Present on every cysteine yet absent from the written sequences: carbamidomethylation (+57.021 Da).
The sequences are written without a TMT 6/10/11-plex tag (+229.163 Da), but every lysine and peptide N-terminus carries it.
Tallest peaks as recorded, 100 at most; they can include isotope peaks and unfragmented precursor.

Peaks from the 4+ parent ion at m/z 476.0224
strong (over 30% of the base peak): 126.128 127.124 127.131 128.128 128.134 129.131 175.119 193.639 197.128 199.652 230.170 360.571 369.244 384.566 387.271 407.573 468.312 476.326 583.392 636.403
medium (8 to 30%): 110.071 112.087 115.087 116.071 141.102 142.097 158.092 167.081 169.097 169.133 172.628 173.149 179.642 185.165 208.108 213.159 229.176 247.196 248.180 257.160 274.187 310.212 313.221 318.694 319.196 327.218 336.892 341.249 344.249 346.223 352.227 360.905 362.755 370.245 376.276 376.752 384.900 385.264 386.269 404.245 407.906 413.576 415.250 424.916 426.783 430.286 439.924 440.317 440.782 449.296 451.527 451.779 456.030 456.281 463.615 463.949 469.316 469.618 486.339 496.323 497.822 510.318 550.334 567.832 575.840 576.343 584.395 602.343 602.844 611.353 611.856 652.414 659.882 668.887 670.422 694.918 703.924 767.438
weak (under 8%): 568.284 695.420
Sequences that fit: {"RVPAVQRDS[Phospho]PVIVR": "99%"}
Elemental formula: C77[13C]4H143N25[15N]O24P | Error: -0.3 ppm | Backbone bonds with an ion: 11 of 13 | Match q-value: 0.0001 | From protein: Protein capicua homolog (CIC, Q96RK0) | Position in protein: 801-814 | Protein's organism: Homo sapiens | Precursor neutral mass: 1900.060 Da
Fragment assignments: imm R-17 112.087; reporter 126.128; reporter 127.124; reporter 127.131; reporter 128.128; reporter 128.134; reporter 129.131; int(PA-28) 141.102; y1-17 158.092; int(PA) 169.097; int(VP-28) 169.133; y1 175.119; int(VI-28) 185.165; b1(2+) 193.639; int(VP) 197.128; int(VI) 213.159; tag ion 230.170; y2-17 257.160; y2 274.187; int(PVI) 310.212; b4(2+) 327.218; b7(3+) 346.223; b5(2+) 376.752; b8(3+) 384.566; b8(3+) iso1 384.900; y3 387.271; b6(2+) 440.782; precursor-98(4+) 451.527; precursor-98(4+) iso1 451.779; b2-17 468.312; b2-17 iso1 469.316; y4 486.339; b7-17(2+) 510.318; b8-17(2+) 567.832; y10-98(2+) 575.840; y10-98(2+) iso1 576.343; y5 583.392; y5 iso1 584.395; y11-98(2+) 611.353; y11-98(2+) iso1 611.856; b4-17 636.403; y6-98 652.414; y12-98(2+) 659.882; y7-98 767.438

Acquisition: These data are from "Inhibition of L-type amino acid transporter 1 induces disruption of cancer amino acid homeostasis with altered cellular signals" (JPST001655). The sample originates from Homo sapiens. Sample conditions: material: biliary tract cancer cells; strain: KKU-100; time: 15 min; extract: Fe(III)-IMAC phosphopeptide enrichment. Peptides were generated by digestion with trypsin. Acquired on Q Exactive.